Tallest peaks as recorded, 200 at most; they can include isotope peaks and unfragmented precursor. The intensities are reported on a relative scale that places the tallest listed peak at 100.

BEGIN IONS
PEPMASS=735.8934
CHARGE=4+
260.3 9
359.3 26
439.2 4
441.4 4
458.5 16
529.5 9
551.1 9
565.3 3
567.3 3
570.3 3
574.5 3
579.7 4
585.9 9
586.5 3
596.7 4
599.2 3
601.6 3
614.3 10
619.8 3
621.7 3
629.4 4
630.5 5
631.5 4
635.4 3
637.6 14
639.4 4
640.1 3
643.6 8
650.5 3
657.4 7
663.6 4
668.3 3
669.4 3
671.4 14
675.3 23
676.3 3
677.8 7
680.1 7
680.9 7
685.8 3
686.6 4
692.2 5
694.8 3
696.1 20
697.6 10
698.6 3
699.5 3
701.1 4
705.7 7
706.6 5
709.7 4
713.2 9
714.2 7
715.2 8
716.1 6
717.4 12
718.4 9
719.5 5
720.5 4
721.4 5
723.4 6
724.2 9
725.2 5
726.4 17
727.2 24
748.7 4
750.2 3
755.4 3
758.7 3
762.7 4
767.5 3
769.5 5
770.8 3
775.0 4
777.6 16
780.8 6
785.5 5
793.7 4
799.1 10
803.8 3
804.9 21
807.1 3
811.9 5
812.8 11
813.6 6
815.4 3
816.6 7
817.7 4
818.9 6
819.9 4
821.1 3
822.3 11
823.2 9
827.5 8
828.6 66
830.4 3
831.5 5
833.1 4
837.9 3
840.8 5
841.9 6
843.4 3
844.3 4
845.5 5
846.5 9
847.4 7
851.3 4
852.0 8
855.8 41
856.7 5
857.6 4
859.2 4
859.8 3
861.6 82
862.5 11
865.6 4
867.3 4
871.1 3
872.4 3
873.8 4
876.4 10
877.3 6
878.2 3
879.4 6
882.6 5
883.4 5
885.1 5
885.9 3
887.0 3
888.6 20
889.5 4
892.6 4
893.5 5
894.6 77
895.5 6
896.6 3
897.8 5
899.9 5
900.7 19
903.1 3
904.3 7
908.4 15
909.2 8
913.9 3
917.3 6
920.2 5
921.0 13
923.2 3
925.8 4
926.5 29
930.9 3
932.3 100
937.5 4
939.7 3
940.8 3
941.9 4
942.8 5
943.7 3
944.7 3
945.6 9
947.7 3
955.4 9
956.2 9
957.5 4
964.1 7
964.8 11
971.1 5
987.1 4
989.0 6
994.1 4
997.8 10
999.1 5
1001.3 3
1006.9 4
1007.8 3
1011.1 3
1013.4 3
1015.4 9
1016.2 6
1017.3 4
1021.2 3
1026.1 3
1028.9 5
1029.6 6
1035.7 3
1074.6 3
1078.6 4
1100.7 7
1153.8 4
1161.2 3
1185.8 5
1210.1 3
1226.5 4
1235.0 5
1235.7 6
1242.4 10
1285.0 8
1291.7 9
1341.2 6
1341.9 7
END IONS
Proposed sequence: HIFSLPKPNDGAIYSAESLDQQAVVLK (confidence 99%)
Modified residues: none | Formula: C133H210N34O41 | Calculated mass: 2939.5393 Da | Precursor mass error: +1.8 ppm | Explained intensity: 34% | Cleavages seen: 10 of 26 | Stretches of unproven order: H1-I13, S15-E17, D20-Q22
Annotation: b26³⁺ 932.3; b24³⁺ 861.6; b25³⁺ 894.6; b23³⁺ 828.6; b24-H2O³⁺ 855.8; y3 359.3; b13²⁺ 696.1; y8 900.7; y4 458.5; b14²⁺ 777.6; b17²⁺ 921.0; b18²⁺ 964.8; b23²⁺ 1242.4; y5 529.5; y2 260.3; y10²⁺ 551.1; b24²⁺ 1291.7; b18³⁺ 643.6

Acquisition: The study's record names Bathymodiolus thermophilus and Bathymodiolus azoricus. Conditions of this sample: material: gill tissue. Protease for the digest: trypsin. Fragment m/z values are accurate only to about 0.5.